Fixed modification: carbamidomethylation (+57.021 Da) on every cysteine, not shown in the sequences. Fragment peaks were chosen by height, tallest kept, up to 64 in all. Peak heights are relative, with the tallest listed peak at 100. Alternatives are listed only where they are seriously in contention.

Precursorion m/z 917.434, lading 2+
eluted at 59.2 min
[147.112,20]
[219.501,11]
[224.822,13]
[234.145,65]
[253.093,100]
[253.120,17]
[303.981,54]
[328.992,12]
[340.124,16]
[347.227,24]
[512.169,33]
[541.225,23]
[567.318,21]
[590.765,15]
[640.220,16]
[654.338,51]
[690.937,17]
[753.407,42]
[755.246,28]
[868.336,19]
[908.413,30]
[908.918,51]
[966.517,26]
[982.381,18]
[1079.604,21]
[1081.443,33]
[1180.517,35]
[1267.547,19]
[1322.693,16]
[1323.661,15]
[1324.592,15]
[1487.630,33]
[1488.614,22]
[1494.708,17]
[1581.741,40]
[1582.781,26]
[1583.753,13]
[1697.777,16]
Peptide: HDSGDQDINVVSGYISK (0.99)
Modified residues: none
Elemental formula: C77H120N22O30
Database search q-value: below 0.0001
Precursor neutral mass: 1832.853 Da
Ion assignments:
147.112 y1
234.145 y2
347.227 y3
567.318 y5
654.338 y6
753.407 y7
966.517 y9
1079.604 y10
1322.693 y12
1494.708 y14
1581.741 y15
253.093 b2
340.124 b3
512.169 b5
640.220 b6
755.246 b7
868.336 b8
982.381 b9
1081.443 b10
541.225 b10++
1180.517 b11
590.765 b11++
1267.547 b12
1324.592 b13
1487.630 b14
908.413 prec-H2O++
908.918 prec-NH3++

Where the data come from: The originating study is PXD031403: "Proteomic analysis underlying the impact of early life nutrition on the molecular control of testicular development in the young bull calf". organism=Bos taurus. Recorded for this sample: material: testes parenchyma. Proteolysis was carried out with trypsin. Note that the data were acquired on Q Exactive with HCD fragmentation.